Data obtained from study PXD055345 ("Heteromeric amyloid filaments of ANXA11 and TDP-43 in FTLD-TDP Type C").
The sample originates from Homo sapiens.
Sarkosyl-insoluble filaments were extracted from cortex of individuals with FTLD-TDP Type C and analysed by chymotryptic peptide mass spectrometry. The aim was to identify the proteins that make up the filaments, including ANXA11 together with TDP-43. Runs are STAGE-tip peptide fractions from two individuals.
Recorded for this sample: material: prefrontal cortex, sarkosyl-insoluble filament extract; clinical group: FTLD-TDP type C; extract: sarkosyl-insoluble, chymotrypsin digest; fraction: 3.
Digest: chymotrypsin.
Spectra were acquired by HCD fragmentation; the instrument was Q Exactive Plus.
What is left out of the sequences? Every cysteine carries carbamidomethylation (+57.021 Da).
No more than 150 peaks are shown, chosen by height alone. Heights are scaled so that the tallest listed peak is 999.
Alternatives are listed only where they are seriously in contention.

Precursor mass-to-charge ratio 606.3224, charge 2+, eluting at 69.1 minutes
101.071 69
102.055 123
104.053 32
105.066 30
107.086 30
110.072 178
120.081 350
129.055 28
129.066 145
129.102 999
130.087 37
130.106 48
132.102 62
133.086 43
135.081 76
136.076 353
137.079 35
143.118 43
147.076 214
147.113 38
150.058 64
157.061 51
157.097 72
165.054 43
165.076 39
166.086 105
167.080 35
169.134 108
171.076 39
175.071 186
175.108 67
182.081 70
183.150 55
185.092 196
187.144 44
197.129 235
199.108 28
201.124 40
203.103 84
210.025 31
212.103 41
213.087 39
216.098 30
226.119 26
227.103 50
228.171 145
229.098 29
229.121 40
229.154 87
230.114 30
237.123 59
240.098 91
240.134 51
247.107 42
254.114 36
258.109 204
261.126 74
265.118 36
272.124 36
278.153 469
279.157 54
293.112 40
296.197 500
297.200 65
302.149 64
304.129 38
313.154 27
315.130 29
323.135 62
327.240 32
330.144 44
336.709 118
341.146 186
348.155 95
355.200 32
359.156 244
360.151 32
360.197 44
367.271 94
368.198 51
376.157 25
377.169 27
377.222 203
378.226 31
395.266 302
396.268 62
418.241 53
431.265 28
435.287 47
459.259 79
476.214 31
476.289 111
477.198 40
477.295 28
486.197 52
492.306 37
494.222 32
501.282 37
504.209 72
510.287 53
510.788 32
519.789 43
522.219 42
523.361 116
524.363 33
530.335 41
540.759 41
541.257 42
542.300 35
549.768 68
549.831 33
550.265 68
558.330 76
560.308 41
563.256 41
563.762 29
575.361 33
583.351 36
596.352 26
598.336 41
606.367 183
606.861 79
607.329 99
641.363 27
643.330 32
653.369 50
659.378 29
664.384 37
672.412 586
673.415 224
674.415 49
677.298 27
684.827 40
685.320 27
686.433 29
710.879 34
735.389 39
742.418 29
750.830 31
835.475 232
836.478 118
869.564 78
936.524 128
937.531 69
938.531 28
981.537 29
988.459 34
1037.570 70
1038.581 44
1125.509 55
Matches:
1. SSTTYPVVVKM, probability 0.99
Modified residues: none
Calculated monoisotopic mass: 1210.6268 Da
Intensity explained: 44%
Taxon: Homo sapiens
Specificity: one end was not made by the enzyme
Peak identities:
m/z 150.058: y1+
m/z 278.153: y2+
m/z 377.222: y3+
m/z 476.289: y4+
m/z 575.361: y5+
m/z 672.412: y6+
m/z 336.709: y6++
m/z 835.475: y7+
m/z 418.241: y7++
m/z 936.524: y8+
m/z 1037.570: y9+
m/z 175.071: b2+
m/z 377.169: b4+
m/z 261.126: y2-NH3+
m/z 360.197: y3-NH3+
m/z 459.259: y4-NH3+
m/z 558.330: y5-NH3+
m/z 510.287: y9-H2O++
m/z 157.061: b2-H2O+
m/z 258.109: b3-H2O+
m/z 359.156: b4-H2O+
m/z 522.219: b5-H2O+
m/z 147.076: a2+
m/z 296.197: internal PVV
m/z 327.240: internal VVK
m/z 395.266: internal PVVV
m/z 523.361: internal PVVVK
m/z 104.053: immonium M
m/z 136.076: immonium Y
m/z 137.079: immonium Y isotope
m/z 279.157: y2+ isotope
m/z 297.200: internal PVV isotope
m/z 378.226: y3+ isotope
m/z 396.268: internal PVVV isotope
m/z 477.295: y4+ isotope
m/z 510.788: y9-H2O++ isotope
m/z 524.363: internal PVVVK isotope
m/z 673.415: y6+ isotope
m/z 674.415: y6+ 2nd isotope
m/z 836.478: y7+ isotope
m/z 937.531: y8+ isotope
m/z 938.531: y8+ 2nd isotope
m/z 1038.581: y9+ isotope